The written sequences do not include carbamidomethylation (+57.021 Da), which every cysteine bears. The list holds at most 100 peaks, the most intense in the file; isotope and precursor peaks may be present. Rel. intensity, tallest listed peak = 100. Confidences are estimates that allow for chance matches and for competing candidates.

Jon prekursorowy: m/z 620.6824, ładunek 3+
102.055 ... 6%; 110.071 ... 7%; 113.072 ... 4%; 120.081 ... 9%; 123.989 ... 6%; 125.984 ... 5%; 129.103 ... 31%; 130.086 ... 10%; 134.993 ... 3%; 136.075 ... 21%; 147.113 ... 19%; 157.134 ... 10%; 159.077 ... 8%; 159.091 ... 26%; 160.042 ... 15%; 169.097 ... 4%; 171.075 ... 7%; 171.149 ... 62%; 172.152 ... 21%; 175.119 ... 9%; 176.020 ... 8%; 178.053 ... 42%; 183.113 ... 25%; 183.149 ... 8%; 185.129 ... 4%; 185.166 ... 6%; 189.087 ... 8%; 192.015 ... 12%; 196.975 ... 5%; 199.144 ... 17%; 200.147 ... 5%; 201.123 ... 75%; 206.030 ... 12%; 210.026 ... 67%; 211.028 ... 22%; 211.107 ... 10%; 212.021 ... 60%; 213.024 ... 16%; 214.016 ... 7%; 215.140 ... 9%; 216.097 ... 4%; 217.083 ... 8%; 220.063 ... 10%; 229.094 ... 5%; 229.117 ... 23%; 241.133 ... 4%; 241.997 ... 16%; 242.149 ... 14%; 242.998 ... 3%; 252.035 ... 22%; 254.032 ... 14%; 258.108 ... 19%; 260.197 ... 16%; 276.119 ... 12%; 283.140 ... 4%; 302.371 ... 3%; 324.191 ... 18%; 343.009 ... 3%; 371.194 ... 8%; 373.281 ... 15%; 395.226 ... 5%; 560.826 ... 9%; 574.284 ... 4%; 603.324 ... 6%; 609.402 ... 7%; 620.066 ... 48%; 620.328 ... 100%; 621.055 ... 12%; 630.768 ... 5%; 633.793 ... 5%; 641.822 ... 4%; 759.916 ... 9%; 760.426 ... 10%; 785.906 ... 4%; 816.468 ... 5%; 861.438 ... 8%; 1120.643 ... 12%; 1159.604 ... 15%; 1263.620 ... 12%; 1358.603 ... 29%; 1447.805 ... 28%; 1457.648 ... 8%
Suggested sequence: EVLAGNGVGPNKDHVLLK (0.90)
Modifications: none
Elemental formula: C82H138N24O25
Monoisotopic mass: 1859.0265 Da
Mass error: -0.6 ppm
Precursor neutral mass: 1859.025 Da
Ions assigned:
ion	m/z
y1	147.11
y2	260.20
y3	373.28
y5	609.40
y10	1120.64
y10^2+	560.83
y14	1447.81
y15^2+	759.92
y16^2+	816.47
b2	229.12
y1-H2O	129.10
y1-NH3	130.09
b2-H2O	211.11
b3-H2O	324.19
b4-H2O	395.23
a1	102.06
a2	201.12
internal GNG	229.09
internal LAG	242.15
Imm-H	110.07

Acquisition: The peptides result from digestion with trypsin. Instrument = Orbitrap Fusion. Peaks come from MaxQuant's processed lists, in which most multiply charged fragments are given as 1+.